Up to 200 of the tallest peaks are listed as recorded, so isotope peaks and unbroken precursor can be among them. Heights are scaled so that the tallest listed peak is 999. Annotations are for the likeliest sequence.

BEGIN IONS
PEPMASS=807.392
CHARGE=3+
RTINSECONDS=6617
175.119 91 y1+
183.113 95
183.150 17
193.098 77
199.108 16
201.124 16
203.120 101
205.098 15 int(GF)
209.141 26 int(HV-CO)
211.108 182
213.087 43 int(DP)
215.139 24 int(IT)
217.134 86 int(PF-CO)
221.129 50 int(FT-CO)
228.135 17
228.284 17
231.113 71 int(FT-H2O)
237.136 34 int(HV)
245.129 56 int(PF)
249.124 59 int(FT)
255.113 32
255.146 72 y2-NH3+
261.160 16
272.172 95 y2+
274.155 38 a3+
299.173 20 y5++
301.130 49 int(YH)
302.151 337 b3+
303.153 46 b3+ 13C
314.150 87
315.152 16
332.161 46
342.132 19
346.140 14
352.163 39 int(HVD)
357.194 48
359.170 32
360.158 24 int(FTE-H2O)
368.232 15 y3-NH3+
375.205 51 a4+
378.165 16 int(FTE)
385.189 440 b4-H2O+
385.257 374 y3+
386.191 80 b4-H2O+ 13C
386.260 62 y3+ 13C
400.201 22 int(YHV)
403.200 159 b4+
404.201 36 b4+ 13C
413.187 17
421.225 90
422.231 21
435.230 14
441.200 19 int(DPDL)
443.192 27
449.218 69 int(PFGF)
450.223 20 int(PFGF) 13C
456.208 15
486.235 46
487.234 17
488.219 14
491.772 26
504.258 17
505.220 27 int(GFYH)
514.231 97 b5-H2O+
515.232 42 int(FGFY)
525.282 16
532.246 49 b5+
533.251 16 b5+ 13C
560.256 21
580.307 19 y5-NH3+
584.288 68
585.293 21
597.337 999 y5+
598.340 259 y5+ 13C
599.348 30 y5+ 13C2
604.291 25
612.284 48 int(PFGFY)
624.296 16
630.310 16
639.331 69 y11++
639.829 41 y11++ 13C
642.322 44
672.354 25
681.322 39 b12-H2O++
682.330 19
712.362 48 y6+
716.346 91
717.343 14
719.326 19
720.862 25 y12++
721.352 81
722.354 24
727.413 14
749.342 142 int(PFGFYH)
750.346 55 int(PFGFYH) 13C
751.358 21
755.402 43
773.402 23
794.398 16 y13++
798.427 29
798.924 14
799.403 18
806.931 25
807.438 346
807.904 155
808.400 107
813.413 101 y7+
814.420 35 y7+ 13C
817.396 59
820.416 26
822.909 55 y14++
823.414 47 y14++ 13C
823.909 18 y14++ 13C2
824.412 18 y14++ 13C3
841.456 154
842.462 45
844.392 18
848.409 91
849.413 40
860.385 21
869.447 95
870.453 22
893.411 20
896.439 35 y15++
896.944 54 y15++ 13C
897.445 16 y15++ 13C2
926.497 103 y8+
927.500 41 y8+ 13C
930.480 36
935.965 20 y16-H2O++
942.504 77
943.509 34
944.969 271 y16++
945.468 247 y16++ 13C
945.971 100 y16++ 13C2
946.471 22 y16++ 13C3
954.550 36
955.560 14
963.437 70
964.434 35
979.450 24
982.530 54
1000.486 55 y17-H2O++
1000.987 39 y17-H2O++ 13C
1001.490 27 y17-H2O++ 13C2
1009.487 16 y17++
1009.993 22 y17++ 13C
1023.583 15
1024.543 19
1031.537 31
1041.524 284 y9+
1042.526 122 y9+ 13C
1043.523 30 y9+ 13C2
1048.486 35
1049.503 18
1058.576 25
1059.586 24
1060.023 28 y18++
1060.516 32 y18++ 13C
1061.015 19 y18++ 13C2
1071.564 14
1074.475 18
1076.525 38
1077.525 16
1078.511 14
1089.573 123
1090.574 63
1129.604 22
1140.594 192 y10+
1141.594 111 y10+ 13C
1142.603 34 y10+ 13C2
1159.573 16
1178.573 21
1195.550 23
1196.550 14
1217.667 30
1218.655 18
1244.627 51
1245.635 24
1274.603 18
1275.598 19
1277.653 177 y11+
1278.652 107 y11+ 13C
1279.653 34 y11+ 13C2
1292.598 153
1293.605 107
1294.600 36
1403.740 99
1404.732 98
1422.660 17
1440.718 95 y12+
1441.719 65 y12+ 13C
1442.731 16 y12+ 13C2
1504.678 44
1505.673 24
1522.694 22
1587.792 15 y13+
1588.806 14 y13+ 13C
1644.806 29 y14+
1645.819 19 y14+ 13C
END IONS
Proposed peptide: (+26)-AGFTEPFGFYHVDITDPDLPR
Confidence: 0.85
Next best: something unlisted (0.15)
Modified residues: an acetaldehyde adduct on the N-terminus
Theoretical neutral mass: 2419.1485 Da
Cleavages seen: 17 of 20
Source protein: beta-glucosidase (692627, Q86D78)
Position in protein: 449-469
Order not shown by the fragments: A1-F3, P17-D18

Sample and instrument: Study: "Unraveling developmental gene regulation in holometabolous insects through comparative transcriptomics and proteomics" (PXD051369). The sample comes from Bombyx mori. Sample details: material: whole animal; time: pupa, day 3 post-pupation; stage: pupa. The digest was prepared with trypsin. The fragmentation method was HCD, and the measurements were made on Orbitrap Exploris 480.